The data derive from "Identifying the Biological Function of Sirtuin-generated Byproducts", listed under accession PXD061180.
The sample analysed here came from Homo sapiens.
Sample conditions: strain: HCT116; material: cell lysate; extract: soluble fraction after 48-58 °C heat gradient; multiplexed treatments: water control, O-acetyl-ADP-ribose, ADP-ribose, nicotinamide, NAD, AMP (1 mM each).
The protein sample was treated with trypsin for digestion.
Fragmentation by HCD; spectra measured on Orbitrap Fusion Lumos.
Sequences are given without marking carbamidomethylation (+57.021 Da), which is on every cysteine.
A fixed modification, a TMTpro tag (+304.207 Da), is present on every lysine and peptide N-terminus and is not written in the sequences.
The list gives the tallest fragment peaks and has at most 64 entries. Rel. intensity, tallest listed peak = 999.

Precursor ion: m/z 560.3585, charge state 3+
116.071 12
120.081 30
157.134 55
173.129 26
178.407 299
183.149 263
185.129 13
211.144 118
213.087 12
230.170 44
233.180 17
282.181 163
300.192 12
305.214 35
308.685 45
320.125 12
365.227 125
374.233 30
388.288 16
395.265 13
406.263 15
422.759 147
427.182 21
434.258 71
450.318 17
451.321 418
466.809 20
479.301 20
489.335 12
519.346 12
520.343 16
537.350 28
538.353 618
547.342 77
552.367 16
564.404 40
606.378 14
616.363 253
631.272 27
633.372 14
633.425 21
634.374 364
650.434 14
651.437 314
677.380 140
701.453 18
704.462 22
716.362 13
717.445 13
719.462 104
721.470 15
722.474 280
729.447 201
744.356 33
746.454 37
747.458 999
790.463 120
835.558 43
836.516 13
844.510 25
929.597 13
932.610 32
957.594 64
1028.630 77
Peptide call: EISLPIALSK 0.99
Elemental formula: C65[13C]14H137N13[15N]4O21 | Error: +0.6 ppm | Protein match: Leukotriene A-4 hydrolase (LTA4H, P09960) | Protein positions: 88-97 | Taxon: Homo sapiens | Termini: one end was not made by the enzyme
Marked peaks: 157.134 -> int IA-CO, 183.149 -> int LP-CO, 185.129 -> int IA, 211.144 -> int LP, 282.181 -> int PIA, 305.214 -> whole tag, 395.265 -> int LPIA, 406.263 -> a1, 434.258 -> b1, 451.321 -> y1, 466.809 -> y6++, 519.346 -> a2, 520.343 -> y2-H2O, 538.353 -> y2, 547.342 -> b2, 606.378 -> a3, 616.363 -> b3-H2O, 633.425 -> y3-H2O, 634.374 -> b3, 651.437 -> y3, 704.462 -> y4-H2O, 719.462 -> a4, 722.474 -> y4, 729.447 -> b4-H2O, 747.458 -> b4, 835.558 -> y5, 844.510 -> b5, 929.597 -> a6, 932.610 -> y6, 957.594 -> b6, 1028.630 -> b7